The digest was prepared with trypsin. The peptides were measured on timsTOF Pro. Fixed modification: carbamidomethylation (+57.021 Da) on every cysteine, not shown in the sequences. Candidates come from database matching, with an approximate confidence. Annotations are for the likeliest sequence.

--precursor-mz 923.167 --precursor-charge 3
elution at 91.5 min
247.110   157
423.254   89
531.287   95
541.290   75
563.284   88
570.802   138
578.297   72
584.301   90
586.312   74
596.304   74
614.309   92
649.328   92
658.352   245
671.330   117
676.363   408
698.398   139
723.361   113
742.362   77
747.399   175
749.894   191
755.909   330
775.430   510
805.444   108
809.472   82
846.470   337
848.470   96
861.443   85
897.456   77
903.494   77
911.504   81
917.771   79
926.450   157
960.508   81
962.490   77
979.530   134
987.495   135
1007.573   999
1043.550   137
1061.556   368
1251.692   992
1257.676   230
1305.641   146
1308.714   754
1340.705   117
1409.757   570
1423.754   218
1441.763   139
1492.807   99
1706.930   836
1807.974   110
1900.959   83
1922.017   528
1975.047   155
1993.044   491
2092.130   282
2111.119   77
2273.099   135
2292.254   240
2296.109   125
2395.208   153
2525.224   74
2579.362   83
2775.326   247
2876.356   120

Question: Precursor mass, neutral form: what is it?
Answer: Result 2766.479 Da; calc: (m/z − 1.00728) × 3.

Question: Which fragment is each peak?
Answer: {"423.254": "y3 +IYK", "809.472": "y7", "1007.573": "y9 +PT", "1251.692": "y11 +PF", "1308.714": "y12 +G", "1409.757": "y13 +T", "755.909": "y14²⁺ +T", "805.444": "y15²⁺ +V", "1706.930": "y16 +P", "1807.974": "y17 +T", "1922.017": "y19 +GG", "1993.044": "y20 +A", "2092.130": "y21 +V", "2292.254": "y23 +SL", "563.284": "b6", "676.363": "b7 +L", "775.430": "b8 +V", "846.470": "b9 +A", "903.494": "b10 +G", "960.508": "b11 +G", "1061.556": "b12 +T", "1257.676": "b14 +PV", "1492.807": "y14-H2O", "747.399": "y14-NH3²⁺", "1975.047": "y20-H2O", "2579.362": "y26-H2O", "658.352": "b7-H2O", "1043.550": "b12-H2O", "1340.705": "b15-H2O", "1441.763": "b16-H2O"}

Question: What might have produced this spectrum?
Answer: VAFSASLVAGGTPVTTGPFPTATTLIYK 99%

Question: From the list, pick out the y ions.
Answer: y3, y7, y9, y11, y12, y13, y14, y15, y16, y17, y19, y20, y21 and y23.